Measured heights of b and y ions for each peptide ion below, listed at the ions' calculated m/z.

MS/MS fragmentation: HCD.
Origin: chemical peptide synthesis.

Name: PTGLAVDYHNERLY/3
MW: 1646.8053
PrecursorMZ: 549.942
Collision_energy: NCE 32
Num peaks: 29
182.081 31 y1
199.108 79 b2
256.129 35 b3
295.165 7 y2
369.213 20 b4
416.209 89 y6++
440.250 19 b5
451.266 20 y3
477.738 4 b9++
497.741 100 y7++
534.759 2 b10++
539.319 5 b6
555.254 32 y8++
580.309 18 y4
599.280 1 b11++
604.788 34 y9++
640.307 61 y10++
654.346 17 b7
677.331 5 b12++
694.352 73 y5
696.849 18 y11++
725.360 82 y12++
775.884 76 y13++
817.409 2 b8
831.411 39 y6
994.474 28 y7
1109.501 51 y8
1208.569 19 y9
1279.607 11 y10

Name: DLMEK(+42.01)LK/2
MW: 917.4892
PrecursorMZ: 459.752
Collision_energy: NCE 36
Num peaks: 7
147.113 38 y1
229.118 27 b2
260.197 32 y2
430.302 48 y3
559.345 49 y4
690.385 100 y5
803.470 5 y6

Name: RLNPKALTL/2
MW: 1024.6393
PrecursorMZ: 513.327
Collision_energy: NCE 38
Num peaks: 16
132.102 17 y1
233.150 72 y2
241.148 1 b4++
270.192 9 b2
305.195 14 b5++
340.714 57 b6++
346.234 2 y3
384.235 100 b3
397.256 28 b7++
447.780 7 b8++
481.288 16 b4
609.383 82 b5
642.419 3 y6
680.420 72 b6
793.504 33 b7
894.552 4 b8

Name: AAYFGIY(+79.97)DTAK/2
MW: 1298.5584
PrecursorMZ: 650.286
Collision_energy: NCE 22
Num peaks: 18
143.081 4 b2
147.113 1 y1
218.150 1 y2
306.145 45 b3
319.198 2 y3
434.225 2 y4
453.213 16 b4
497.718 25 y8++
510.235 8 b5
579.249 77 y9++
614.768 6 y10++
623.319 7 b6
677.254 25 y5
790.338 14 y6
847.360 100 y7
866.348 1 b7
994.428 49 y8
1157.491 7 y9

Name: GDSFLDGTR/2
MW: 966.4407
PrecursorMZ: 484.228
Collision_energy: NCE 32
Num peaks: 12
173.056 16 b2
175.119 10 y1
260.088 15 b3
276.167 2 y2
281.153 1 y5++
333.188 65 y3
354.687 2 y6++
407.156 2 b4
448.215 68 y4
561.299 100 y5
708.367 23 y6
795.400 20 y7

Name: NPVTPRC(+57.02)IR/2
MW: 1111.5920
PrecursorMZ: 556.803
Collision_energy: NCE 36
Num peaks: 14
175.119 100 y1
212.103 36 b2
288.203 6 y2
311.171 53 b3
351.197 20 y5++
401.721 3 y6++
412.219 5 b4
448.234 18 y3
499.782 71 y8++
701.388 30 y5
802.435 18 y6
825.404 12 b7
901.504 11 y7
938.488 15 b8

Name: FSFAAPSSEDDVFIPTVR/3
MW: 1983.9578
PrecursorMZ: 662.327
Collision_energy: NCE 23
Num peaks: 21
175.119 3 y1
235.108 6 b2
236.648 4 y4++
293.190 4 y5++
366.724 3 y6++
382.176 3 b3
453.213 8 b4
472.288 100 y4
524.250 21 b5
585.372 22 y5
731.365 28 y13++
732.440 45 y6
766.883 7 y14++
831.509 3 y7
875.936 3 y16++
946.536 2 y8
1061.563 4 y9
1154.464 26 b11
1253.532 27 b12
1400.600 21 b13
1513.685 3 b14

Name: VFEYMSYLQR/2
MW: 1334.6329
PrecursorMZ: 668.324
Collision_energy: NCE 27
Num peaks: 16
175.119 8 y1
247.144 67 b2
303.178 9 y2
376.187 32 b3
399.202 1 y6++
416.262 13 y3
480.734 2 y7++
539.250 8 b4
579.325 18 y4
618.790 5 y9++
666.357 67 y5
670.291 2 b5
797.397 63 y6
960.461 83 y7
1089.503 100 y8
1236.572 14 y9

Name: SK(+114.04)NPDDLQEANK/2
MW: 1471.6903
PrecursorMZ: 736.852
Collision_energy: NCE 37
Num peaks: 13
147.113 16 y1
261.156 23 y2
330.177 39 b2
332.193 21 y3
444.220 51 b3
461.235 31 y4
572.267 17 y10++
589.294 24 y5
702.378 17 y6
817.405 17 y7
1012.469 23 b8
1029.485 100 y9
1143.528 39 y10

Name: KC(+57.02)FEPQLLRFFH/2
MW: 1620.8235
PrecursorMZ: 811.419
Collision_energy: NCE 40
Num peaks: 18
156.077 86 y1
289.133 29 b2
303.145 16 y2
436.201 6 b3
450.214 14 y3
452.223 5 b7++
529.301 4 y8++
565.244 5 b4
586.816 2 b9++
606.315 10 y4
719.399 13 y5
832.483 12 y6
960.541 7 y7
1016.523 2 b8
1057.594 100 y8
1172.625 1 b9
1186.637 11 y9
1333.705 11 y10

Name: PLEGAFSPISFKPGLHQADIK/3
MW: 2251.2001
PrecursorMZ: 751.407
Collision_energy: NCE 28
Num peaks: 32
147.113 12 y1
211.144 60 b2
260.197 34 y2
340.187 34 b3
375.224 4 y3
397.208 6 b4
446.261 6 y4
468.245 14 b5
489.772 12 y9++
574.320 8 y5
615.314 10 b6
670.870 10 y12++
702.346 20 b7
711.378 10 y6
775.938 34 y14++
799.398 4 b8
819.454 28 y15++
881.484 6 y8
892.988 32 y16++
912.483 8 b9
928.507 10 y17++
957.018 44 y18++
978.537 100 y9
997.013 16 b19++
999.515 8 b10
1021.539 90 y19++
1078.081 26 y20++
1106.632 12 y10
1146.583 4 b11
1253.700 6 y11
1340.732 12 y12
1550.869 10 y14

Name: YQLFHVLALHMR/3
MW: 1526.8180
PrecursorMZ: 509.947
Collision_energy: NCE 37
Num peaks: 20
175.119 34 y1
222.113 8 y3++
278.655 2 y4++
292.129 25 b2
306.159 15 y2
314.173 4 y5++
345.174 4 b5++
370.715 1 y6++
405.213 7 b3
443.218 26 y3
488.779 23 y8++
552.282 4 b4
556.302 22 y4
562.313 4 y9++
627.340 52 y5
689.341 6 b5
740.424 100 y6
839.492 65 y7
976.551 17 y8
1123.619 6 y9